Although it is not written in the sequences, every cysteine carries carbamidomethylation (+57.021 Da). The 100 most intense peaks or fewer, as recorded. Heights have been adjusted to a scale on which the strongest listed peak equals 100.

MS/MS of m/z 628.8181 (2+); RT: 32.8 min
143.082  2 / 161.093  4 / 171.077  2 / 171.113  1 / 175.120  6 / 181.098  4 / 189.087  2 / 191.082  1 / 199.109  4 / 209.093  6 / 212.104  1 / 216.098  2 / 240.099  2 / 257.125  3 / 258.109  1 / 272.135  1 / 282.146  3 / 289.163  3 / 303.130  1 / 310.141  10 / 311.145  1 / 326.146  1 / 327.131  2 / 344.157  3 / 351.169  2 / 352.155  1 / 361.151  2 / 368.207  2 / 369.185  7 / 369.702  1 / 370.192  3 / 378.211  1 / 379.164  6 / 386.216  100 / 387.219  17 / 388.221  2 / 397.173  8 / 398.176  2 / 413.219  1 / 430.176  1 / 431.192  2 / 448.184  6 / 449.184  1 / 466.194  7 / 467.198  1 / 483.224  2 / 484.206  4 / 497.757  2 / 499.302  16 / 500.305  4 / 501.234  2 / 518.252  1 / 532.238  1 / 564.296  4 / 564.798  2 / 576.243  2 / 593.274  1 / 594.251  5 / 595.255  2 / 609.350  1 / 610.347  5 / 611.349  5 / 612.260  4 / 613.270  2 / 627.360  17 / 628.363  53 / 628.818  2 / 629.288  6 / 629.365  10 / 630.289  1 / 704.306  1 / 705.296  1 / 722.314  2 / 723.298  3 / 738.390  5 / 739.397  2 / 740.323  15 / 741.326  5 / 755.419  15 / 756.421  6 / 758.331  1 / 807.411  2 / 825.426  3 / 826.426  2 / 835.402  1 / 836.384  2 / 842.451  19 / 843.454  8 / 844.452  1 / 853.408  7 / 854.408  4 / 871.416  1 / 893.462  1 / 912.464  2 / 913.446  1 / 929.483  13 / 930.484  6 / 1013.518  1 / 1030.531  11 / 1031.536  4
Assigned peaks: int. TS-CO = 161.093, int. TS-H2O = 171.077, y1+ = 175.120, int. TS = 189.087, a2+ = 199.109, b2-H2O+ = 209.093, int. PN = 212.104, int. SQ = 216.098, int. QQ = 257.125, y2-NH3+ = 272.135, y2+ = 289.163, int. SSQ = 303.130, b3-H2O+ = 310.141, b3-H2O+ M+1 = 311.145, int. SQQ-H2O = 326.146, int. SQQ = 344.157, y3-H2O+ = 368.207, y6-NH3++ = 369.702, y6++ = 378.211, y3+ = 386.216, y3+ M+1 = 387.219, y3+ M+2 = 388.221, b4-H2O+ = 397.173, b4-H2O+ M+1 = 398.176, y7-NH3++ = 413.219, int. SSQQ = 431.192, b5-H2O+ = 484.206, y4+ = 499.302, y4+ M+1 = 500.305, int. PTSSQ = 501.234, y10++ = 564.296, y10++ M+1 = 564.798, b6-H2O+ = 612.260, prec++ = 628.818, int. PTSSQQ = 629.288, int. PTSSQQ M+1 = 630.289, y6-NH3+ = 738.390, y6-NH3+ M+1 = 739.397, b7-H2O+ = 740.323, b7-H2O+ M+1 = 741.326, y6+ = 755.419, y6+ M+1 = 756.421, b7+ = 758.331, y7-NH3+ = 825.426, y7-NH3+ M+1 = 826.426, y7+ = 842.451, y7+ M+1 = 843.454, y7+ M+2 = 844.452, b8-H2O+ = 853.408, b8-H2O+ M+1 = 854.408, b8+ = 871.416, y8-NH3+ = 912.464, y8+ = 929.483, y8+ M+1 = 930.484, y9+ = 1030.531, y9+ M+1 = 1031.536
Sequences that fit:
1. EPTSSQQIPNR (very high, 99%)
Elemental formula: C51H85N17O20
Theoretical neutral mass: 1255.6157 Da
Mass error: +4.7 ppm

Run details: The material is from Homo sapiens. The experiment used HCD for fragmentation.